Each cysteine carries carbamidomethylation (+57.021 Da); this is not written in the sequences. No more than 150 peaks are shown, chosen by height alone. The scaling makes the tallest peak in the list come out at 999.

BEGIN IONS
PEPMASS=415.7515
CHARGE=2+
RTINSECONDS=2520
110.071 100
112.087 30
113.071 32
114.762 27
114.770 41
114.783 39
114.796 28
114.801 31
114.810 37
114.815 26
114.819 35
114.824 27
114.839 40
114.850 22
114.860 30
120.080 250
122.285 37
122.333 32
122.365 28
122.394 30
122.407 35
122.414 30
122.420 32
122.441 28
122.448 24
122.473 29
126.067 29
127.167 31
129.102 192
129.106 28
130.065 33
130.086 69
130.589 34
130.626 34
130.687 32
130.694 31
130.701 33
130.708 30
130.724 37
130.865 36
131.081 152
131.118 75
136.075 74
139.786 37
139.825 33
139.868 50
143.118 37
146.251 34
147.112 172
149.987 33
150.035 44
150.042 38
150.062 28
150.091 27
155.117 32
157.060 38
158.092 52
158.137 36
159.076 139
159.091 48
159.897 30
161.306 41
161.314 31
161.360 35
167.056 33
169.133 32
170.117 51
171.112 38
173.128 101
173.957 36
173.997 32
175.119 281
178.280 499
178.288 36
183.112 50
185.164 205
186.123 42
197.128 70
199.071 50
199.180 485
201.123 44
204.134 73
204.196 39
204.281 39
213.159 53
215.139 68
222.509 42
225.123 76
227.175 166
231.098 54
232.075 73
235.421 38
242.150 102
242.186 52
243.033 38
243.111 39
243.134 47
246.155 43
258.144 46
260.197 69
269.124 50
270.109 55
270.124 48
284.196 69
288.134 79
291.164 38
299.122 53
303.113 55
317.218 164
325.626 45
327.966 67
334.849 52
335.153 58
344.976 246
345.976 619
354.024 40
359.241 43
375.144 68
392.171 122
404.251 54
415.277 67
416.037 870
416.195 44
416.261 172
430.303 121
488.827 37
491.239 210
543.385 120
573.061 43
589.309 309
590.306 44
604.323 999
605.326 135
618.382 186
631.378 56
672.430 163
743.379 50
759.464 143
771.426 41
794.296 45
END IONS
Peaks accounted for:
147.112 y1 +K
260.197 y2 +L
317.218 y3 +G
430.303 y4 +L
543.385 y5 +I
672.430 y6 +E
759.464 y7 +S
159.076 b2 +AS
129.102 y1-H2O
130.086 y1-NH3
242.186 y2-H2O
270.109 b3-H2O
131.081 a2
Leading candidate: ASEILGLK
Chance of being right: 0.85
Chemical formula: C37H67N9O12
Calculated mass: 829.4909 Da
Matched intensity: 13%
Backbone bonds with an ion: 7 of 7
From protein: Leucine zipper putative tumor suppressor 1 (LZTS1, Q9Y250)
Residues: 409-416
Species: Homo sapiens

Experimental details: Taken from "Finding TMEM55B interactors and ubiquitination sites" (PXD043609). Species sampled: Homo sapiens. The sample: strain: U2OS; material: cells; genotype: overexpression of TMEM55B-GFP; extract: GFP immunoprecipitation, gel bands. Cleavage enzyme: trypsin. Fragmentation by HCD; spectra measured on Orbitrap Fusion Lumos.